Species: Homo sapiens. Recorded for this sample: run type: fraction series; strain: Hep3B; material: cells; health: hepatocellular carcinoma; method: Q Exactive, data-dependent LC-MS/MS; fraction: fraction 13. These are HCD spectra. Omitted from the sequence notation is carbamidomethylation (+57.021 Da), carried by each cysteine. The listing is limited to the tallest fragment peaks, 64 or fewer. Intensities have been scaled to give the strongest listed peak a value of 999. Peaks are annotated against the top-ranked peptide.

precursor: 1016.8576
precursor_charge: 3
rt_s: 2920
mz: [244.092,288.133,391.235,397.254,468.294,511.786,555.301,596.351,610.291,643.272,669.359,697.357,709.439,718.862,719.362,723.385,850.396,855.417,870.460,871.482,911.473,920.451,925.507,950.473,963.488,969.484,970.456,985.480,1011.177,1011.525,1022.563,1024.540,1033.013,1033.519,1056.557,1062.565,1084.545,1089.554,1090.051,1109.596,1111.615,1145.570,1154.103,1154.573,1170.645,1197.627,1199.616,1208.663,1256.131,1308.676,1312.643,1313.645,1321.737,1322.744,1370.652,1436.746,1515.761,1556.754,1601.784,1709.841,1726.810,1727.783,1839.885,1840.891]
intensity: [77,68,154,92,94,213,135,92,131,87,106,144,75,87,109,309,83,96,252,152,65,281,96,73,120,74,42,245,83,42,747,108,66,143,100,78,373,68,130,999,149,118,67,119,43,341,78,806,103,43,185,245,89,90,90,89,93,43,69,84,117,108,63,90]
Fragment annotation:
y10+ 1109.596
y11+ 1208.663
y9+ 1022.563
b9+ 1084.545
b10+ 1197.627
b6+ 723.385
b16++ 920.451
b7+ 870.460
b8+ 985.480
b11+ isotope 1313.645
y9++ 511.786
b11+ 1312.643
y10++ 555.301
b5+ 610.291
y20++ isotope 1090.051
y21-NH3++ 1154.573
b15+ 1726.810
a9+ 1056.557
y8+ 925.507
y4+ 468.294
y5+ 596.351
y3+ 397.254
y12+ isotope 1322.744
b16+ isotope 1840.891
y12+ 1321.737
int. DQ 244.092
y6+ 709.439
y20++ 1089.554
b16+ 1839.885
Peptide call: KGNFYIFDVLDQDGNIVSPSEIQAHLK at M+1 90%
PTMs: none
Formula: C138H211N35O43
Share of listed intensity explained: 68%
Bonds covered: 16 of 26
Protein: Carnitine O-palmitoyltransferase 2, mitochondrial (CPT2, P23786)
Organism: Homo sapiens
Stretches of unproven order: K1-Y5, Q12-N15, S20-E21, H25-K27